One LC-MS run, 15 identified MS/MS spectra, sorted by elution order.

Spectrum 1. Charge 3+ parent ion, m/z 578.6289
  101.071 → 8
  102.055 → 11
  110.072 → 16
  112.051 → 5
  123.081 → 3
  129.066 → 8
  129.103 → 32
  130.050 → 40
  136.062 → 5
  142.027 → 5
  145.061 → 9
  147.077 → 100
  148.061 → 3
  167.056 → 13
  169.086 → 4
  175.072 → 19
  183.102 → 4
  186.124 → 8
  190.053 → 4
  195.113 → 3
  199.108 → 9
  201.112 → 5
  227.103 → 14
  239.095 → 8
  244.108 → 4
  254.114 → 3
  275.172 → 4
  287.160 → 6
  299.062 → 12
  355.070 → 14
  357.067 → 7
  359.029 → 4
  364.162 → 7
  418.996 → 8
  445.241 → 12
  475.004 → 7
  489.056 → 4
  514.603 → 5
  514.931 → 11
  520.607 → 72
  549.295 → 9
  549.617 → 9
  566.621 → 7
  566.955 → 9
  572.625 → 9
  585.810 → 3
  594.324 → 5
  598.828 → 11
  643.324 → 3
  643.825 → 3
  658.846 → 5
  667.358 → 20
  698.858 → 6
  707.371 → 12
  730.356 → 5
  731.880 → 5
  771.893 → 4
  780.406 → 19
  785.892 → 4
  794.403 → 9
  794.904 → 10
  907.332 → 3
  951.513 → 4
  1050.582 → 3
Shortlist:
- SSPEHVNRPINGNGKQ: probable, 90%
PTMs: none
Elemental formula: C71H116N26O25
Assigned peaks:
ion	m/z
immonium Q	101.071
immonium E	102.055
immonium H	110.072
y1-18	129.066
y1-17	130.050
y1	147.077
b2	175.072
internal GK	186.124
internal PE-28	199.108
internal PE	227.103
b3-18	254.114
y2	275.172
internal PEH	364.162
y14^3	520.607
y10^2	549.295
y15^3	549.617
precursor-18^3	572.625
y11^2	598.828
y12-17^2	658.846
y12^2	667.358
b14^2	730.356
y13^2	731.880
y14-17^2	771.893
y14^2	780.406
b15-17^2	785.892
b15^2	794.403
b15^2 13C	794.904

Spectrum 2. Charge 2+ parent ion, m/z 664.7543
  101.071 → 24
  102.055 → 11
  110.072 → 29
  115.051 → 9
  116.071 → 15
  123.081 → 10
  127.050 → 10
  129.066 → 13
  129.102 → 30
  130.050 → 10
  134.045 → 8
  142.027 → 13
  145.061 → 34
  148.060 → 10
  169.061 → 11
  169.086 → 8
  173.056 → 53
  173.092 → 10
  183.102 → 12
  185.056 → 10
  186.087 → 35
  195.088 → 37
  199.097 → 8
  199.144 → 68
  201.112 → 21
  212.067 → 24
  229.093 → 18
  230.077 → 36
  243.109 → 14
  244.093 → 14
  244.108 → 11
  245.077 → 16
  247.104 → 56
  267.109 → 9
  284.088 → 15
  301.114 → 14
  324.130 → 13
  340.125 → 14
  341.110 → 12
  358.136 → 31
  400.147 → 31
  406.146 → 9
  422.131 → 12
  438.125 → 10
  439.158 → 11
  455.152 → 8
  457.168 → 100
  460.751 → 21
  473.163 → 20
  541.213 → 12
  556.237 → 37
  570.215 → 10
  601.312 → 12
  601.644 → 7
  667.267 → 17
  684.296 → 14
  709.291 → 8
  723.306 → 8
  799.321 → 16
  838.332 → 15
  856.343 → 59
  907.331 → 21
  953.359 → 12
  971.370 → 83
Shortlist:
- DGGQDGDQVGHED: confident, 99%
PTMs: none
Elemental formula: C50H73N17O26
Assigned peaks:
ion	m/z
immonium Q	101.071
immonium E	102.055
immonium H	110.072
internal GG	115.051
y1	134.045
a2	145.061
b2	173.056
internal GQ	186.087
internal GH	195.088
b3-18	212.067
b3	230.077
internal GGQ	243.109
internal QD	244.093
y2-18	245.077
internal HE	267.109
internal GQD	301.114
internal GHE	324.130
b4-18	340.125
b4-17	341.110
b4	358.136
y3	400.147
y4-18	439.158
b5-18	455.152
y4	457.168
b5	473.163
y10-18^2	541.213
y5	556.237
y11-17^2	570.215
y6-17	667.267
y6	684.296
y7	799.321
y8-18	838.332
y8	856.343
y9-18	953.359
y9	971.370

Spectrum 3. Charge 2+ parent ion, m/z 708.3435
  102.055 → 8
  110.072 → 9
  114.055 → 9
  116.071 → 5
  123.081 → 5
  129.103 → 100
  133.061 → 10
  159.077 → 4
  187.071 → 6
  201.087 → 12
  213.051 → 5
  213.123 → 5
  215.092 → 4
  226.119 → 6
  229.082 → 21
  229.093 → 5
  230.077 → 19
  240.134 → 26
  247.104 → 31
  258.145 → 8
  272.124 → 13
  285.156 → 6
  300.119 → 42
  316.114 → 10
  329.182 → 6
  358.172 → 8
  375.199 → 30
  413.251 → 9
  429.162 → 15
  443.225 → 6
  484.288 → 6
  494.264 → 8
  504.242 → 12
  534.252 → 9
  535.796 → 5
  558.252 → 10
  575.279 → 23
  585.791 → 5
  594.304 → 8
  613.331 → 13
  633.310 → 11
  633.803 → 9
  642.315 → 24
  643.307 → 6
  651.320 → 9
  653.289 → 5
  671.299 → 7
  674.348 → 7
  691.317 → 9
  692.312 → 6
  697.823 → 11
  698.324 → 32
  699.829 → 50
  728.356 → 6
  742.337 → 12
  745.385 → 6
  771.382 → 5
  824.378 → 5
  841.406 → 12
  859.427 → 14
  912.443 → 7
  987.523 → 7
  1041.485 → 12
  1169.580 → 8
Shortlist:
- [Acetyl]-ADAEKNAVAEKNN: confident, 99%
PTMs: acetylation on the N-terminus
Elemental formula: C57H94N18O24
Assigned peaks:
ion	m/z
immonium E	102.055
b1	114.055
y1	133.061
internal DA-28	159.077
internal DA	187.071
a2	201.087
b2	229.082
y2-18	229.093
y2-17	230.077
internal EK-18	240.134
y2	247.104
internal EK	258.145
a3	272.124
internal NAV	285.156
b3	300.119
internal DAE	316.114
internal AEK	329.182
y3-17	358.172
y3	375.199
internal KNAV	413.251
b4	429.162
internal AEKN	443.225
y9^2	494.264
y4	504.242
y5-17	558.252
y5	575.279
y11-17^2	585.791
y11^2	594.304
b12-18^2	633.310
b12-17^2	633.803
b12^2	642.315
y12-17^2	643.307
b6-18	653.289
b6	671.299
y6	674.348
precursor-17^2	699.829
y7-17	728.356
b7	742.337
y7	745.385
b8-17	824.378
b8	841.406
y8	859.427
b9	912.443
y9	987.523
b10	1041.485
b11	1169.580

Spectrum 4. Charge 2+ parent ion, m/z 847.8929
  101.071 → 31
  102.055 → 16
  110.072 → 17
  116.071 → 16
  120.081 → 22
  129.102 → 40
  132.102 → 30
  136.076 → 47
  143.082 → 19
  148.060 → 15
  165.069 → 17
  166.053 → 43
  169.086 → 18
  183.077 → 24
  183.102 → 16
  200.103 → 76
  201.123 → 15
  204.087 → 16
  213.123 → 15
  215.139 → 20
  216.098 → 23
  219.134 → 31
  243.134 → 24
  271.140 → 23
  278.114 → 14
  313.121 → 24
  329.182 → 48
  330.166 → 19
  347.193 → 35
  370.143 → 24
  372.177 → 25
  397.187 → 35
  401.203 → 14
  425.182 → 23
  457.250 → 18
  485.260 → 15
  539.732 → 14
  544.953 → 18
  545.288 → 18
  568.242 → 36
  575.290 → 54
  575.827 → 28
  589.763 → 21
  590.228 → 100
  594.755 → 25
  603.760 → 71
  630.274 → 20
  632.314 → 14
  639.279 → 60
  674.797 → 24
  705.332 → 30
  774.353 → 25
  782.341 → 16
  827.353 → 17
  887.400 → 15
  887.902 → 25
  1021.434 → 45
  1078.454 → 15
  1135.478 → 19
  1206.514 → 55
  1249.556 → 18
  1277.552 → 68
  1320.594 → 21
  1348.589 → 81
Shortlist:
- AQGRYEGSGDGGAAAQSL: confident, 99%
PTMs: none
Elemental formula: C68H107N23O28
Assigned peaks:
ion	m/z
immonium Q	101.071
immonium E	102.055
y1	132.102
immonium Y	136.076
internal AA	143.082
b2-17	183.077
b2	200.103
y2-18	201.123
internal QS	216.098
y2	219.134
internal AAQ	271.140
y3-18	329.182
y3-17	330.166
y3	347.193
y4-17	401.203
b11^2	539.732
b12^2	568.242
b13-18^2	594.755
b13^2	603.760
b14-18^2	630.274
b14^2	639.279
b15^2	674.797
b6	705.332
b17^2	782.341
b10	1021.434
b11	1078.454
b12	1135.478
b13	1206.514
a14	1249.556
b14	1277.552
a15	1320.594
b15	1348.589

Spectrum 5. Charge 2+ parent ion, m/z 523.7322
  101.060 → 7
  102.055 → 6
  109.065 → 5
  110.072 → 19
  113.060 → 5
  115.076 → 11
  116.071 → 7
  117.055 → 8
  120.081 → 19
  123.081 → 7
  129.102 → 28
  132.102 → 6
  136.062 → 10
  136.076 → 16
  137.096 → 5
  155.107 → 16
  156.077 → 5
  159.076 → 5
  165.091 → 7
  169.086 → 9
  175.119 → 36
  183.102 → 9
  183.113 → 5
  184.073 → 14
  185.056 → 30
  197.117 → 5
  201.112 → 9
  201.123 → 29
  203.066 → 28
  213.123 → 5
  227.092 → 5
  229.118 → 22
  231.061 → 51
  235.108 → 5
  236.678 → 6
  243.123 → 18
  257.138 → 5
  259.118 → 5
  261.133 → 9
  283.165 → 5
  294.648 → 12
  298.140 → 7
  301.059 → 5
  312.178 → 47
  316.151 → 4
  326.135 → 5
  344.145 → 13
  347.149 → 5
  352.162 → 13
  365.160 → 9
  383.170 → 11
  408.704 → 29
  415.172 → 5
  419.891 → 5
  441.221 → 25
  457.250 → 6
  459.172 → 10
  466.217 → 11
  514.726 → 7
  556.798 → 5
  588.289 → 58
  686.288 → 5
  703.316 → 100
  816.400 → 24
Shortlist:
- DDLDFEHR: confident, 99%
PTMs: none
Elemental formula: C44H63N13O17
Assigned peaks:
ion	m/z
immonium E	102.055
immonium H	110.072
immonium F	120.081
y1	175.119
internal DL-28	201.123
a2	203.066
internal DL	229.118
b2	231.061
y4^2	294.648
y2	312.178
a3	316.151
b3-18	326.135
b3	344.145
y5^2	352.162
y6^2	408.704
y3	441.221
b4	459.172
y7^2	466.217
precursor-18^2	514.726
y4	588.289
y5-17	686.288
y5	703.316
y6	816.400

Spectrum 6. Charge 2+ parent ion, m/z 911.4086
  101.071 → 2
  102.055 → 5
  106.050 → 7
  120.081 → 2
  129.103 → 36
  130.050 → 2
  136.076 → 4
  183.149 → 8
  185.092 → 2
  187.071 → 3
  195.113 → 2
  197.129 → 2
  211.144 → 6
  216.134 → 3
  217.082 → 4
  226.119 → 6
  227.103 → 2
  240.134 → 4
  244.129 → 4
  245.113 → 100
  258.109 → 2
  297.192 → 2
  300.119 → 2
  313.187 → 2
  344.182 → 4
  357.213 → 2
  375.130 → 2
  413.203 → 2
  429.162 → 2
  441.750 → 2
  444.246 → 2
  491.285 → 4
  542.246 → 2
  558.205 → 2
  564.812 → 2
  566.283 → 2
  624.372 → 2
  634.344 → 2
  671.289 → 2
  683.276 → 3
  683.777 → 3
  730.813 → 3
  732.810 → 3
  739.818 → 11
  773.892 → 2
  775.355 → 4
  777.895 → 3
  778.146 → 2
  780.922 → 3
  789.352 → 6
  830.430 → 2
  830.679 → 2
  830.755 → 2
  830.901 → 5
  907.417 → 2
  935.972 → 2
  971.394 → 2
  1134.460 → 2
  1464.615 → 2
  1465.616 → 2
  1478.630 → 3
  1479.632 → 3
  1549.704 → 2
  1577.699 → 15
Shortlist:
- LPSDEEGENYSKEVPE: confident, 99%
PTMs: none
Elemental formula: C77H116N18O33
Assigned peaks:
ion	m/z
immonium E	102.055
y1-18	130.050
immonium Y	136.076
a2	183.149
internal PS	185.092
internal EG	187.071
internal VP	197.129
b2	211.144
internal SK	216.134
y2-18	227.103
y2	245.113
internal PSD	300.119
y3	344.182
internal KEV	357.213
b4	413.203
internal PSDE	429.162
internal SKEV	444.246
b5	542.246
internal PSDEE	558.205
b6	671.289
b13-18^2	730.813
b13^2	739.818
b14^2	789.352
b9	971.394
b10	1134.460
b13	1478.630
b13 13C	1479.632
a14	1549.704
b14	1577.699

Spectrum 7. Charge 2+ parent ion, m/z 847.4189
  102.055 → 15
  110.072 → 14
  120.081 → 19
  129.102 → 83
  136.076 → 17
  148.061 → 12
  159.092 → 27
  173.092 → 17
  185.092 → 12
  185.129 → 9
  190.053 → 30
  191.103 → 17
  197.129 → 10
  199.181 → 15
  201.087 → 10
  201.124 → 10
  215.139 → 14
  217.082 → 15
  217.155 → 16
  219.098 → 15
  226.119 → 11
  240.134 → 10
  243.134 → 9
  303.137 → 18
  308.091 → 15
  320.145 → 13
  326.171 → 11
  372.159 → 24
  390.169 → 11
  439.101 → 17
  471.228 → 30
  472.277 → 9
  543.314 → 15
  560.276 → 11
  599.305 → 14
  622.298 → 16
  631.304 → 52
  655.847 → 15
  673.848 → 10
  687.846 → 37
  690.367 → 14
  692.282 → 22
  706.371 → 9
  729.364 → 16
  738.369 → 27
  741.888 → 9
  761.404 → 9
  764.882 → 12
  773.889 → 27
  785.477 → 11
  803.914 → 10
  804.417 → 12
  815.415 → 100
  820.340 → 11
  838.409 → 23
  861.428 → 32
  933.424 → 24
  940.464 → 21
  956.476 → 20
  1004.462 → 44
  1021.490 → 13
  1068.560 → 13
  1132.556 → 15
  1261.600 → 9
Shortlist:
- WSRM[Oxidation]DQLAKELTAE: confident, 98%
PTMs: oxidation on M4
Elemental formula: C72H116N20O25S
Assigned peaks:
ion	m/z
immonium E	102.055
y1	148.061
immonium W	159.092
y2-18	201.087
y2	219.098
y3	320.145
internal KELT	472.277
b10-18^2	622.298
b10^2	631.304
b11^2	687.846
y6	690.367
b5	692.282
b12-18^2	729.364
b12^2	738.369
y7	761.404
b13-18^2	764.882
b13^2	773.889
precursor-64^2	815.415
b6	820.340
precursor-18^2	838.409
b7	933.424
b8-64	940.464
b8	1004.462
b9-64	1068.560
b9	1132.556
b10	1261.600

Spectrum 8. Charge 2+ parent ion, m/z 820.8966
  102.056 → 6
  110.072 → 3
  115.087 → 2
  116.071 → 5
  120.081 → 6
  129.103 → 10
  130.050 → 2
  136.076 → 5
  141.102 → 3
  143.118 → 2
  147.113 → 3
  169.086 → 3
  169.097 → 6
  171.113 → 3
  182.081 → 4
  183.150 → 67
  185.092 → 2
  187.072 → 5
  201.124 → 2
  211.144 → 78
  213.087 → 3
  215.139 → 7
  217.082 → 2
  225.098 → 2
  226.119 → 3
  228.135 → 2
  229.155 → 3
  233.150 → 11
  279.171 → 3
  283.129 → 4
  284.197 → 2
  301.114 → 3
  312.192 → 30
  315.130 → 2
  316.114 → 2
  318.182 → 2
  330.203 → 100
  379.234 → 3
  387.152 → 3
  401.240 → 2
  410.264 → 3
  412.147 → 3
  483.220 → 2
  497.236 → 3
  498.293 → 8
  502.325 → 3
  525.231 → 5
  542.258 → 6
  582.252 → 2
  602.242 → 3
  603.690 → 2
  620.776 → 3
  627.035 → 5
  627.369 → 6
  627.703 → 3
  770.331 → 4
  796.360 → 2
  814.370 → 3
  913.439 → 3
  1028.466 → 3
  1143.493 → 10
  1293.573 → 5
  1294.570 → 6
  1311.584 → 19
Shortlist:
- GAGENLGGSAVDDPAPLT: confident, 99%
PTMs: none
Elemental formula: C68H109N19O28
Assigned peaks:
ion	m/z
y1-18	102.056
internal PA-28	141.102
internal LG-28	143.118
internal PA	169.097
internal LG	171.113
internal PL-28	183.150
internal DP-28	185.092
internal GE	187.072
internal PL	211.144
internal DP	213.087
y2-18	215.139
internal NL	228.135
y2	233.150
internal GEN	301.114
y3-18	312.192
b4	315.130
y3	330.203
internal PAPL	379.234
y4	401.240
b5-17	412.147
y5	498.293
b6-17	525.231
b6	542.258
b7-17	582.252
b10-18	796.360
b10	814.370
b11	913.439
b12	1028.466
b13	1143.493
b15-18	1293.573
b15-18 13C	1294.570
b15	1311.584

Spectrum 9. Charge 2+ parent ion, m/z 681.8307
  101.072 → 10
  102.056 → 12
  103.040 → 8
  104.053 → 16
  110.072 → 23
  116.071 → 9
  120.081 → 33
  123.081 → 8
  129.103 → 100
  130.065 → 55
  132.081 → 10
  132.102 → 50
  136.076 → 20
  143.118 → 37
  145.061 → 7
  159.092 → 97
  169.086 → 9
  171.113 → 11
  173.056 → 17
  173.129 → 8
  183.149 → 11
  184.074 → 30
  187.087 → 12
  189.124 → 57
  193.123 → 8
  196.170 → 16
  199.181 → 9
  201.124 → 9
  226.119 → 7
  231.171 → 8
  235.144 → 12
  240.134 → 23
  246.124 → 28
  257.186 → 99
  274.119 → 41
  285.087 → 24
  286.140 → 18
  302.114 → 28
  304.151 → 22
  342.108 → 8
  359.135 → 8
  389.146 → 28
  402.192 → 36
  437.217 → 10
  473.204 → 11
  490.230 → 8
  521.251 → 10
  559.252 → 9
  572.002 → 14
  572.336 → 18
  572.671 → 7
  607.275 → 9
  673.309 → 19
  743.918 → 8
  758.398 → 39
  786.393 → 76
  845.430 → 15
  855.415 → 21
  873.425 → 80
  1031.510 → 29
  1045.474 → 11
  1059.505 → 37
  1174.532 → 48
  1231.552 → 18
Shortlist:
- MNRPSSISWDGL: confident, 99%
PTMs: none
Elemental formula: C58H91N17O19S
Assigned peaks:
ion	m/z
immonium M	104.053
y1	132.102
internal DG-28	145.061
immonium W	159.092
y2-18	171.113
internal DG	173.056
internal SI-28	173.129
y2	189.124
internal SI	201.124
internal SW-28	246.124
internal SW	274.119
y3-18	286.140
internal WD	302.114
y3	304.151
internal WDG	359.135
internal SWD	389.146
b3	402.192
b8^2	437.217
y4	490.230
b9-18^2	521.251
y5-18	559.252
b11-18^2	607.275
b6	673.309
a7	758.398
b7	786.393
a8	845.430
b8-18	855.415
b8	873.425
a9	1031.510
b9	1059.505
b10	1174.532
b11	1231.552

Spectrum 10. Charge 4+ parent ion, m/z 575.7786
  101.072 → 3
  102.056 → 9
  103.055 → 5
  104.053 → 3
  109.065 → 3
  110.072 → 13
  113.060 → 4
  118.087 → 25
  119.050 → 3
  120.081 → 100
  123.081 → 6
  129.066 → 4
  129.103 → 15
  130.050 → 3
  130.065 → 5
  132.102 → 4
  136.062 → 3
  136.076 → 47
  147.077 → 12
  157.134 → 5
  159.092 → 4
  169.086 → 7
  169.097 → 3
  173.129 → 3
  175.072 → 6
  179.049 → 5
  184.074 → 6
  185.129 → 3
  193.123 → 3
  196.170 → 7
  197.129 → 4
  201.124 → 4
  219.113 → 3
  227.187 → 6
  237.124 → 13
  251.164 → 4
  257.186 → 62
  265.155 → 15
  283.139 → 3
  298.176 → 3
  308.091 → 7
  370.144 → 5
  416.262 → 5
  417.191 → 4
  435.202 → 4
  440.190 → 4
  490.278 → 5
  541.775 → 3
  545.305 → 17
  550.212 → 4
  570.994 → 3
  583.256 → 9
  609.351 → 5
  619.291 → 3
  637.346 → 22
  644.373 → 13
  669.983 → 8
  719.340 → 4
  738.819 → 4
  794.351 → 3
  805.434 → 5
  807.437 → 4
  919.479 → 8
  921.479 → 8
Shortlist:
- SSGAHGEEGSARM[Oxidation]WKALTYFV: probable, 90%
PTMs: oxidation on M13
Elemental formula: C101H150N28O32S
Assigned peaks:
ion	m/z
immonium E	102.056
immonium M	104.053
immonium H	110.072
y1	118.087
immonium F	120.081
immonium Y	136.076
a2	147.077
immonium W	159.092
b2	175.072
y2	265.155
b5	440.190
b15^2	794.351

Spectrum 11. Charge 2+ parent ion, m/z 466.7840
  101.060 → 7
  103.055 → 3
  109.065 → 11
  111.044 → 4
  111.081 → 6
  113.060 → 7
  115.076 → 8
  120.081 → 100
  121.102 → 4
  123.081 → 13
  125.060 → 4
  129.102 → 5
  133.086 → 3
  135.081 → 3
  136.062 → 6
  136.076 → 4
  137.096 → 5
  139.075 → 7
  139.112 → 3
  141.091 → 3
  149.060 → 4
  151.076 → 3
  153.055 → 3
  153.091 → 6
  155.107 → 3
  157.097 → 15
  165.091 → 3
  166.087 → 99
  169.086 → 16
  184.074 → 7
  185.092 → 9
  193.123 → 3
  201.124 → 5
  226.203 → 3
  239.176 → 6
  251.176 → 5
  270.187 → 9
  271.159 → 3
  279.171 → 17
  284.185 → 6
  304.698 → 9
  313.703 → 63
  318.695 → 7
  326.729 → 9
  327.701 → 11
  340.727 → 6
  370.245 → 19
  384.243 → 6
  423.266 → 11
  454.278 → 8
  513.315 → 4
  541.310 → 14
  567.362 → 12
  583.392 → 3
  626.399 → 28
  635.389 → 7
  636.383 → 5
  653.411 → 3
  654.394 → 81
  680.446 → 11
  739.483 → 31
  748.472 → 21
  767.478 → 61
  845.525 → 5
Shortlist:
- SPLRSLLF: confident, 99%
PTMs: none
Elemental formula: C44H73N11O11
Assigned peaks:
ion	m/z
immonium F	120.081
a2	157.097
y1	166.087
b2	185.092
internal SL	201.124
b5^2	271.159
y2	279.171
b6-18^2	318.695
b6^2	327.701
b7^2	384.243
y7^2	423.266
b4	454.278
a5	513.315
b5	541.310
internal PLRSL	567.362
a6	626.399
y5	635.389
b6-18	636.383
b6	654.394
internal PLRSLL	680.446
a7	739.483
y6	748.472
b7	767.478
y7	845.525

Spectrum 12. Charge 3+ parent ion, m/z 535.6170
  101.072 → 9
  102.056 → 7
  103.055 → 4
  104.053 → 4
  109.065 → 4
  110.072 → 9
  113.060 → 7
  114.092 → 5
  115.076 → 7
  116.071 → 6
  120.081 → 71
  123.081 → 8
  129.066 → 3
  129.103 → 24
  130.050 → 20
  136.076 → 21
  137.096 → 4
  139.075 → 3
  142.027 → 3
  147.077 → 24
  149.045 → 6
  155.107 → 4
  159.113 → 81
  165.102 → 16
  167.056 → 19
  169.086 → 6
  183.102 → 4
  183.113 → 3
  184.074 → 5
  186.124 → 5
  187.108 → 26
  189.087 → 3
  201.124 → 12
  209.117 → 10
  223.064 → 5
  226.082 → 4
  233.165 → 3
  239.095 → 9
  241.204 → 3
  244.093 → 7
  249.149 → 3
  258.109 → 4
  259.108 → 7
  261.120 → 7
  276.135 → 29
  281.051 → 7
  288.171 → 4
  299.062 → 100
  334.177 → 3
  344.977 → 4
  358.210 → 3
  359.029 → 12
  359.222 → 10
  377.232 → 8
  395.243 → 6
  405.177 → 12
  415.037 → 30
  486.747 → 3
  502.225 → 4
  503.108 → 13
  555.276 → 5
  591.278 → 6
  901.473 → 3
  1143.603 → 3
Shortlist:
- SVFQELGKLTGPSNQ: confident, 99%
PTMs: none
Elemental formula: C70H113N19O24
Assigned peaks:
ion	m/z
immonium Q	101.072
immonium E	102.056
immonium F	120.081
y1-18	129.066
y1-17	130.050
y1	147.077
a2	159.113
b2	187.108
y2-17	244.093
y2	261.120
b3	334.177
internal FQE	405.177
y5	502.225
b5	591.278
y9	901.473
y11	1143.603

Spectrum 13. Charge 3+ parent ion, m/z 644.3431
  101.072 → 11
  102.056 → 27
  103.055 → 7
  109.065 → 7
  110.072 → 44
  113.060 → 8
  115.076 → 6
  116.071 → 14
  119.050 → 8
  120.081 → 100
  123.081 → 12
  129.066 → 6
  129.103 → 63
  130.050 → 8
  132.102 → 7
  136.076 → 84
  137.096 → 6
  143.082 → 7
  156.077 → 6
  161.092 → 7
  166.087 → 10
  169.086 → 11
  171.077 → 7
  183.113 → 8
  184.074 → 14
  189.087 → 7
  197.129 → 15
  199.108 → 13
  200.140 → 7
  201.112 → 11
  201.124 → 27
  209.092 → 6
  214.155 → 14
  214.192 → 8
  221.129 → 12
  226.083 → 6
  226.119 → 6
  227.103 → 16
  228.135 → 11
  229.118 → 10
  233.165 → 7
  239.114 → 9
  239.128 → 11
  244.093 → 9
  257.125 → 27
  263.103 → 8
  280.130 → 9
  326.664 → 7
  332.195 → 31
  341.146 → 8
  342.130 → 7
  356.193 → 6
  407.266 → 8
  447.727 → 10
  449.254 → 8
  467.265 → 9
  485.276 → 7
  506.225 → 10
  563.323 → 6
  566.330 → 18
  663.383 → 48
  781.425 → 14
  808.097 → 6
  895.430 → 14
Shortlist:
- QLGFHSIELNEPPLVHT: probable, 90%
PTMs: none
Elemental formula: C88H135N23O26
Assigned peaks:
ion	m/z
a1	101.072
y1-18	102.056
immonium H	110.072
immonium F	120.081
y2^2	129.066
a2	214.155
y2-18	239.114
y2	257.125
b6-18^2	326.664
y6^2	332.195
internal NEP	341.146
y3	356.193
internal PPLV	407.266
b8-18^2	447.727
y5	566.330
y6	663.383
b8-17	895.430

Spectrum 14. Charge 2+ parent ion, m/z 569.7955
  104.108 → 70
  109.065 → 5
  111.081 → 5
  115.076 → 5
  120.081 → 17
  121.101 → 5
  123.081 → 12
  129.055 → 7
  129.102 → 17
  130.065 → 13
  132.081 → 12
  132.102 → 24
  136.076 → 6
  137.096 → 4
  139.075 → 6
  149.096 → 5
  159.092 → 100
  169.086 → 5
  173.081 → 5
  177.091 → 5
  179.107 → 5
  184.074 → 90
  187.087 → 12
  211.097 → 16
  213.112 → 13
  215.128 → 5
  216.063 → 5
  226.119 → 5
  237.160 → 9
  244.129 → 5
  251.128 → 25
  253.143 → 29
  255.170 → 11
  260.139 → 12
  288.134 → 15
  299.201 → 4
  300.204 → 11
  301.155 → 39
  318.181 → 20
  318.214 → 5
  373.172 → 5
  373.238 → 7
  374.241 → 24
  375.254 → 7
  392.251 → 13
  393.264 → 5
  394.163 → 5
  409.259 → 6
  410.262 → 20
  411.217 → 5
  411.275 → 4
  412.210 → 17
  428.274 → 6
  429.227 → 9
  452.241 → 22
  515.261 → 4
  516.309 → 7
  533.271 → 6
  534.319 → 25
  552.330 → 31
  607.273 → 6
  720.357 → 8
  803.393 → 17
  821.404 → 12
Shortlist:
- DKESFLTWL: confident, 99%
PTMs: none
Elemental formula: C54H79N11O16
Assigned peaks:
ion	m/z
immonium F	120.081
y1	132.102
immonium W	159.092
b2-18	226.119
b2	244.129
y2	318.181
b3	373.172
b5	607.273
b6	720.357
b7-18	803.393
b7	821.404

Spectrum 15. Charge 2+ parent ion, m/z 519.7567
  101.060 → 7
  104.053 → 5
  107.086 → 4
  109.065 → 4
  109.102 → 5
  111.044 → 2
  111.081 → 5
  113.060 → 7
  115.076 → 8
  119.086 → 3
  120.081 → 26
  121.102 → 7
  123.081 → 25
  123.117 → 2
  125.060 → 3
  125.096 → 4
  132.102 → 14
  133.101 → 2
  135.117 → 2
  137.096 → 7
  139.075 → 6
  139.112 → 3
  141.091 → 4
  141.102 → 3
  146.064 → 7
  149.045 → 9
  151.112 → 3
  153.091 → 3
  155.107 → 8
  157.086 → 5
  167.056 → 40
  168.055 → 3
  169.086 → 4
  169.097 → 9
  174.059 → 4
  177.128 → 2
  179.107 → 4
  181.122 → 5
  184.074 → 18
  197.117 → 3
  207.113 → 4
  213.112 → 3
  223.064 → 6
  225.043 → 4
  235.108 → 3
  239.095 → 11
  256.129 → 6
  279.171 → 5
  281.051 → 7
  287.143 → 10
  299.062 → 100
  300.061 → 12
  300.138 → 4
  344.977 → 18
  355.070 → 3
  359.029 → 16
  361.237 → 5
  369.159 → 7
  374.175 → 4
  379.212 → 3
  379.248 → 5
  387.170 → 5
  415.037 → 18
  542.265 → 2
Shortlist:
- [Acetyl]-MLSPAMSFL: probable, 90%
PTMs: acetylation on the N-terminus
Elemental formula: C47H75N9O13S2
Assigned peaks:
ion	m/z
immonium M	104.053
immonium F	120.081
y1	132.102
a1	146.064
b1	174.059
y2	279.171
b2	287.143
b3	374.175
b5	542.265

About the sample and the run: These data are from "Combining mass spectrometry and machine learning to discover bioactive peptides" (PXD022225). Taxonomy: Mus musculus. Peptidome map of seven metabolically active mouse tissues (liver, muscle, ileum, brain, pancreas, epididymal and subcutaneous fat) from four diabetes-research mouse groups: leptin receptor-deficient db/db versus db/+ on C57BL/KS, and C57BL/6J on low-fat versus high-fat diet, with 12 animals per group. The data were used to train a machine learning model that ranks candidate bioactive peptides, some of which were then tested for function. Sample details: material: brain; strain: C57BL/KS; genotype: Lepr db/+; health: lean control; time: age 15 weeks. The samples were not digested with a protease. The experiment used HCD for fragmentation.